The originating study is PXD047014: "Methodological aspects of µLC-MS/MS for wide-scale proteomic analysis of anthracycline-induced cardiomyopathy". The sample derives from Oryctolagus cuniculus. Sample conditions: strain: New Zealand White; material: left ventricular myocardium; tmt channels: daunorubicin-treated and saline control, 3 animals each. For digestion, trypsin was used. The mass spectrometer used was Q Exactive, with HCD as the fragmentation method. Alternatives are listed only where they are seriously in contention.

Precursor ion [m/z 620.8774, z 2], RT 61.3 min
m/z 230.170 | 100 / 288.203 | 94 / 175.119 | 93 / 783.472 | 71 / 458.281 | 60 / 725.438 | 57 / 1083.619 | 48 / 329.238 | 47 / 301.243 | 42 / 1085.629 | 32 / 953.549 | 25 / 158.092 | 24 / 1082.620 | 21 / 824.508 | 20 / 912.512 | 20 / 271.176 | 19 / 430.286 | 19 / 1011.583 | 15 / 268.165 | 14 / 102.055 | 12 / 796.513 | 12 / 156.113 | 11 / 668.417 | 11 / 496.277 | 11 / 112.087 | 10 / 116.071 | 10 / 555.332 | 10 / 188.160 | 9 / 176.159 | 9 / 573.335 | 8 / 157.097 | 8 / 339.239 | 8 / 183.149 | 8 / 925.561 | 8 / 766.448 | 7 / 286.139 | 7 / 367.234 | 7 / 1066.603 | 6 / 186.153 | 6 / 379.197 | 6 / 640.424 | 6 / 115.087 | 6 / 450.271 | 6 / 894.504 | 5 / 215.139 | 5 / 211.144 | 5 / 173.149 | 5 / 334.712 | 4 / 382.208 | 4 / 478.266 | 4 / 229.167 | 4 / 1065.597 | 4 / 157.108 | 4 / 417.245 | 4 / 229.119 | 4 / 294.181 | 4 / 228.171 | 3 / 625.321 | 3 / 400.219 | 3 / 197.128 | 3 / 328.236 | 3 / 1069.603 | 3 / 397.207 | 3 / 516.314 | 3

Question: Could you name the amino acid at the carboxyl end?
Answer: R, arginine.

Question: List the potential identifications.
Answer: [TMT6plex]-VEPLGVELR
Posterior probability: 99%

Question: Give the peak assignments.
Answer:
m/z 102.055: immonium E
m/z 112.087: immonium R-NH3
m/z 157.097: int(GV)
m/z 157.108: y1-H2O+
m/z 158.092: y1-NH3+
m/z 175.119: y1+
m/z 183.149: int(PL-CO)
m/z 211.144: int(PL)
m/z 229.119: int(VE)
m/z 230.170: cleaved tag
m/z 268.165: int(PLG)
m/z 271.176: y2-NH3+
m/z 286.139: int(GVE)
m/z 288.203: y2+
m/z 301.243: a1+
m/z 329.238: b1+
m/z 367.234: int(PLGV)
m/z 397.207: int(EPLG)
m/z 400.219: y3-NH3+
m/z 417.245: y3+
m/z 430.286: a2+
m/z 458.281: b2+
m/z 496.277: int(PLGVE)
m/z 516.314: y4+
m/z 555.332: b3+
m/z 573.335: y5+
m/z 640.424: a4+
m/z 668.417: b4+
m/z 725.438: b5+
m/z 766.448: y7-NH3+
m/z 783.472: y7+
m/z 796.513: a6+
m/z 824.508: b6+
m/z 894.504: y8-H2O+
m/z 912.512: y8+
m/z 925.561: a7+
m/z 953.549: b7+